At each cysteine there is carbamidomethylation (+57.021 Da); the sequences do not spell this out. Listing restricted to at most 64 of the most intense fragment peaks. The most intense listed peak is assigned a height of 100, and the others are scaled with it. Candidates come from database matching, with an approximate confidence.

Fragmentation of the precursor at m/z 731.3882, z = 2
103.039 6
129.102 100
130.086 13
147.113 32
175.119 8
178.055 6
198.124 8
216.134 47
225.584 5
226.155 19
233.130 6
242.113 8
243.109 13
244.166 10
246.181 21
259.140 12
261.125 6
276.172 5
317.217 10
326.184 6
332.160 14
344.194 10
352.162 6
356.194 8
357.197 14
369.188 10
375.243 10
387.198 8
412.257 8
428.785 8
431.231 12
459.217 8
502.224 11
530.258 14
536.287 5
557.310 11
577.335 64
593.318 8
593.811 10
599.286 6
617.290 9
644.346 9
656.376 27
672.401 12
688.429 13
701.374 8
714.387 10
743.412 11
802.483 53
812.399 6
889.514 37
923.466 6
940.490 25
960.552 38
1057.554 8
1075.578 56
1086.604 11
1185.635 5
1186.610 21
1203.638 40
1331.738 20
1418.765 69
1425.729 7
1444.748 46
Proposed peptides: {"[Carbamyl]-SKQDASPKPYAVK": "toss-up", "SK[Carbamyl]QDASPKPYAVK": "long shot"}
Precursor neutral mass: 1460.762 Da
Peak assignments for the first candidate: [(147.113, "y1"), (246.181, "y2"), (317.217, "y3"), (577.335, "y5"), (802.483, "y7"), (889.514, "y8"), (960.552, "y9"), (1075.578, "y10"), (1203.638, "y11"), (1331.738, "y12"), (259.140, "b2"), (387.198, "b3"), (502.224, "b4"), (129.102, "y1-H2O"), (130.086, "y1-NH3"), (1185.635, "y11-H2O"), (1186.610, "y11-NH3"), (593.318, "y11-H2O 2+"), (593.811, "y11-NH3 2+"), (242.113, "b2-NH3"), (369.188, "b3-H2O"), (226.155, "internal PK"), (233.130, "internal PY-CO"), (261.125, "internal PY"), (332.160, "internal PYA"), (431.231, "internal PYAV"), (557.310, "internal PKPYA"), (656.376, "internal PKPYAV")]

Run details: Organisms in this study: Chlamydomonas reinhardtii and Saccharomyces cerevisiae. The study asks how the ER membrane protein Ema19 affects the fate of mitochondrial precursor proteins that fail to be imported in yeast. Sample details: material: cell lysate; medium: full medium with 2% glucose; extract: GFP-Trap co-immunoprecipitation, on-bead tryptic digest. Peptides were produced with trypsin as the protease. Run on Q Exactive HF. Fragments with a clear isotope pattern were recalculated as singly charged ions.